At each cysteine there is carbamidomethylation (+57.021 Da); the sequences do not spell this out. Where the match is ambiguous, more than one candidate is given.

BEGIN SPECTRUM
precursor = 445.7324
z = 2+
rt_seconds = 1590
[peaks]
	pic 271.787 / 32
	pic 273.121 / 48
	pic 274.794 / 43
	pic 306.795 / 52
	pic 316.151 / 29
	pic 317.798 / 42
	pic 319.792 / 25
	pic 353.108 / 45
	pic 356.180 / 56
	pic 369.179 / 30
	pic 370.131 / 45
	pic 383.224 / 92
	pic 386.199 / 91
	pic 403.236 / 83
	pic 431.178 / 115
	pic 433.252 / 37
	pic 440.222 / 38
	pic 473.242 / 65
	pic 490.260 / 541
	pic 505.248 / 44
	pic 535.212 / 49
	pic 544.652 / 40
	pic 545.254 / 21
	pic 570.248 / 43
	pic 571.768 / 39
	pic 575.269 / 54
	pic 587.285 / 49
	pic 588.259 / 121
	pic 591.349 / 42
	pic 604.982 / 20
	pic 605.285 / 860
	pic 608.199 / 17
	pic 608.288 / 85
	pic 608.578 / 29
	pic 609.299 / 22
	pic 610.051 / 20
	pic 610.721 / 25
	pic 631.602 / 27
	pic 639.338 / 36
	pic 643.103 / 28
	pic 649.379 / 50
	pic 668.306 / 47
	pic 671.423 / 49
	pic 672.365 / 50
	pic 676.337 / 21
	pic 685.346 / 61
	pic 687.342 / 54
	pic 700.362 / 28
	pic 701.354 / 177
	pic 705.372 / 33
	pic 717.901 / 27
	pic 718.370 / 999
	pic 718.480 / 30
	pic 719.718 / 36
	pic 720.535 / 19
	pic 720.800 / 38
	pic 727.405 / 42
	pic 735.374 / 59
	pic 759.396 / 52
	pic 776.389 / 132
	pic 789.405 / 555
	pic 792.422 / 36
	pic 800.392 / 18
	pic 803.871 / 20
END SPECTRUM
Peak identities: 273.12 (y2-NH3); 316.15 (internal LDS); 386.20 (y3-NH3); 431.18 (internal DSLD); 490.26 (y4); 587.29 (y5-H2O); 588.26 (y5-NH3); 605.29 (y5); 700.36 (y6-H2O); 701.35 (y6-NH3); 718.37 (y6); 789.41 (y7)
Suggested sequence: TALDSLDR (confidence 99%)
Chemical formula: C36H63N11O15
Monoisotopic mass: 889.4505 Da
Precursor mass error: -0.3 ppm
Intensity explained: 62%
Bonds covered: 4 of 7
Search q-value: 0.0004
Stretches of unproven order: S5-R8

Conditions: Digestion of the proteins employed trypsin. Which instrument? timsTOF Pro.